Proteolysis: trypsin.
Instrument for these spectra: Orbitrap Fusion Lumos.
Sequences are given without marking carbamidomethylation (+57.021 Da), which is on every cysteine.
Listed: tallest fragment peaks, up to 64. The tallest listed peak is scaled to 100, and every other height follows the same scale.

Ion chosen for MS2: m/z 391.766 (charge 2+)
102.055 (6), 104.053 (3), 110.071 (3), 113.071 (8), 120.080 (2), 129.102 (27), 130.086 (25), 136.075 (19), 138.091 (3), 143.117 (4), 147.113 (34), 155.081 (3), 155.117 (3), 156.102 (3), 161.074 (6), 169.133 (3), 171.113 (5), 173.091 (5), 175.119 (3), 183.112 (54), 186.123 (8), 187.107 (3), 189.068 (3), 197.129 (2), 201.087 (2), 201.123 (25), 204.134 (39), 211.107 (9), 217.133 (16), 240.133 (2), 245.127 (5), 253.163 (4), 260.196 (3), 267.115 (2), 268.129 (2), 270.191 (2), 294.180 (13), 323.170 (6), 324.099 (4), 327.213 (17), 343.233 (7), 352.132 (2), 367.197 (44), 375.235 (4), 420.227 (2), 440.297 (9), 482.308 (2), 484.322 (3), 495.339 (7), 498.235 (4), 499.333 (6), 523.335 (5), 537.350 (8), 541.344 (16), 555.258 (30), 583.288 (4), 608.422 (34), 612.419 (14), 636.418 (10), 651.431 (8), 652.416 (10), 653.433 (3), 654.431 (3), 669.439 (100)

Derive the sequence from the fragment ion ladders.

The precursor's neutral mass is 781.517 Da, given m/z 391.766 and charge 2+.

y series | from C-terminus | start H2O + H+ (19.018):
y1 147.113: +128.095 = K
y3 343.233: +196.120 = tentatively P + V, order unknown
y4 499.333: +156.100 = R
y5 612.419: +113.086 = L/I
y6 669.439: +57.020 = G
Intact peptide (MH+) less the final y ion: 113.09 = L/I

b ladder from the N-terminus, baseline proton = 1.007:
b2 171.113: +170.106 = tentatively A + V, or G + L/I, order unknown
b4 440.297: +269.184 = tentatively L/I + R, order unknown
b5 537.350: +97.053 = P
b6 636.418: +99.068 = V
Remaining mass between the last b ion and MH+ - H2O: 128.10 = K

Match = LGLRPVK, mass (calc.) = 781.517 Da. Note that the steps do not separate L from I.

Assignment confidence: near certain, 99%
Peaks accounted for: 669.439: y6, 608.422: a6, 147.113: y1, 129.102: y1-H2O, 130.086: y1-NH3, 327.213: internal-GLR, 612.419: y5, 636.418: b6, 652.416: y6-NH3, 440.297: b4, 537.350: b5, 343.233: y3, 499.333: y4, 171.113: b2, 143.117: a2, 482.308: y4-NH3